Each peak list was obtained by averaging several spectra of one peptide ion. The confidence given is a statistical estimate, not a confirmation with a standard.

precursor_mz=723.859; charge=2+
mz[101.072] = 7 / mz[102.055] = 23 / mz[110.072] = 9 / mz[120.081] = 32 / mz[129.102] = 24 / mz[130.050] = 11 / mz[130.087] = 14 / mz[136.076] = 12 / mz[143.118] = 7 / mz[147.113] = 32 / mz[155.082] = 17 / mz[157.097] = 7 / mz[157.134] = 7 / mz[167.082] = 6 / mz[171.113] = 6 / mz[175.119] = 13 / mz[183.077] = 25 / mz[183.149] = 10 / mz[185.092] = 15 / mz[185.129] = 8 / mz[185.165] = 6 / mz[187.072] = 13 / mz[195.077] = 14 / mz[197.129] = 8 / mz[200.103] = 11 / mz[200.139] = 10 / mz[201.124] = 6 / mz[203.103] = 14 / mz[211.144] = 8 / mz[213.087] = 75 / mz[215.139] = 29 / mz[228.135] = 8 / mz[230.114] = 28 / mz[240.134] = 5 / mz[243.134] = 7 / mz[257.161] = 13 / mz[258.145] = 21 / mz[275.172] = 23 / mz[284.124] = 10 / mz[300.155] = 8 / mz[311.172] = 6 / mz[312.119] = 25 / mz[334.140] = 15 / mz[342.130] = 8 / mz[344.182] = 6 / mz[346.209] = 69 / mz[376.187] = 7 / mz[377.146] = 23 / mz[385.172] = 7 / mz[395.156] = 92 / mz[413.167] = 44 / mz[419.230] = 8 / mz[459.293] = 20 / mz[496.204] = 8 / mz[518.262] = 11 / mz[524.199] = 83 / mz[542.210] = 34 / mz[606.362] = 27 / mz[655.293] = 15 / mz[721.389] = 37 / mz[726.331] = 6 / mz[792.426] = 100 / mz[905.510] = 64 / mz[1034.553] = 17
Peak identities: 147.113 y1 +K, 275.172 y2 +Q, 346.209 y3 +A, 459.293 y4 +I, 606.362 y5 +F, 721.389 y6 +D, 792.426 y7 +A, 905.510 y8 +I, 1034.553 y9 +E, 183.077 b2 +Q[-17.0265]A, 312.119 b3 +E, 413.167 b4 +T, 542.210 b5 +E, 655.293 b6 +I, 726.331 b7 +A, 129.102 y1-H2O, 130.087 y1-NH3, 257.161 y2-H2O, 258.145 y2-NH3, 395.156 b4-H2O, 524.199 b5-H2O, 155.082 a2, 284.124 a3, 385.172 a4, 157.134 internal IA-CO, 185.129 internal IA, 187.072 internal AD, 200.103 internal AQ, 215.139 internal EI-CO, 243.134 internal EI, 300.155 internal IAD, 334.140 internal ADF, 344.182 internal TEI, 376.187 internal DFI, 101.072 imm Q, 102.055 imm E, 120.081 imm F
Likeliest peptide: Q[-17.0265]AETEIADFIAQK - almost certain, 99%
Monoisotopic mass: 1445.7038 Da; Matched intensity: 74%

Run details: Sample organism: Escherichia coli. Peptides were fragmented with HCD.